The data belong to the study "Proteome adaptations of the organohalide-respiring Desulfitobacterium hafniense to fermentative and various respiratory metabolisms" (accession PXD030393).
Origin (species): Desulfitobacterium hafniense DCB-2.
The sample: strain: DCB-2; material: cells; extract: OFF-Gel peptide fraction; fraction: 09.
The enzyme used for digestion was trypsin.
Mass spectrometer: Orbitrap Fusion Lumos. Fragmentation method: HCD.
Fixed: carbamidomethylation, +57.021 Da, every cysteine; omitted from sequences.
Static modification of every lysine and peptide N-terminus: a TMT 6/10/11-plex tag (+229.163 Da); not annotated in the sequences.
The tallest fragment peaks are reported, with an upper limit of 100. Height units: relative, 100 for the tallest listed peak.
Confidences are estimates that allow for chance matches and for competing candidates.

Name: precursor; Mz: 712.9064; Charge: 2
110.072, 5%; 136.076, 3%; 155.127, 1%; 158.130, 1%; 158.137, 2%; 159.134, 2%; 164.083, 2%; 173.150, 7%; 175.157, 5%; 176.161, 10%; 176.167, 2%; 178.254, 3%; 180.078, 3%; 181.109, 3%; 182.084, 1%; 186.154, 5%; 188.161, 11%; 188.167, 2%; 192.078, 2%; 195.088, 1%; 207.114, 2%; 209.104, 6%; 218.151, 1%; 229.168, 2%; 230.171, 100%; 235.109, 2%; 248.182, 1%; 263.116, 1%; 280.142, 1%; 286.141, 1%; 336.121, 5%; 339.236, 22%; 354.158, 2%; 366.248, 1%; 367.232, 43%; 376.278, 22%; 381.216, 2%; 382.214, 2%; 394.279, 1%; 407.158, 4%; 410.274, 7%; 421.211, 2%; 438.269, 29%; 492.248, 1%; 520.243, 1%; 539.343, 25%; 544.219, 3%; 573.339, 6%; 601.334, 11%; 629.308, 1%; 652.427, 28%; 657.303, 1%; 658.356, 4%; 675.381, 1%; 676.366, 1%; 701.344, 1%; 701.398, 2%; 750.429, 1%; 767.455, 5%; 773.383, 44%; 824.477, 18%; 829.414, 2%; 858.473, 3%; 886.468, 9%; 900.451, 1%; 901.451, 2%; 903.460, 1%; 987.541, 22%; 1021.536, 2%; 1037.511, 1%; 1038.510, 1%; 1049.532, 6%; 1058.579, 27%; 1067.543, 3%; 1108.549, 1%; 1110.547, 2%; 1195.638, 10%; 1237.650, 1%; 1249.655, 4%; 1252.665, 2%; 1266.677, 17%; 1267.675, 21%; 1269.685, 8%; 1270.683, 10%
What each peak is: 376.28 y1 | 539.34 y2 | 652.43 y3 | 767.46 y4 | 824.48 y5 | 987.54 y6 | 1058.58 y7 | 367.23 b1 | 438.27 b2 | 601.33 b3 | 658.36 b4 | 773.38 b5 | 886.47 b6 | 1049.53 b7 | 750.43 y4-NH3 | 339.24 a1 | 410.27 a2 | 573.34 a3 | 858.47 a6 | 1021.54 a7 | 207.11 int AY-CO | 235.11 int AY | 286.14 int GDI | 336.12 int YGD | 407.16 int AYGD | 110.07 imm H | 136.08 imm Y | 230.17 intact tag
Possible peptides: {"HAYGDIYK": "99%"}
Elemental formula: C61[13C]8H103N13[15N]2O17
Precursor mass error: +8.2 ppm
Bonds covered: 7 of 7
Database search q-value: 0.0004
Protein match: Isocitrate dehydrogenase [NADP] (Dhaf_1523, B8FP50)
Residues: 133-140
Order taken from the database: none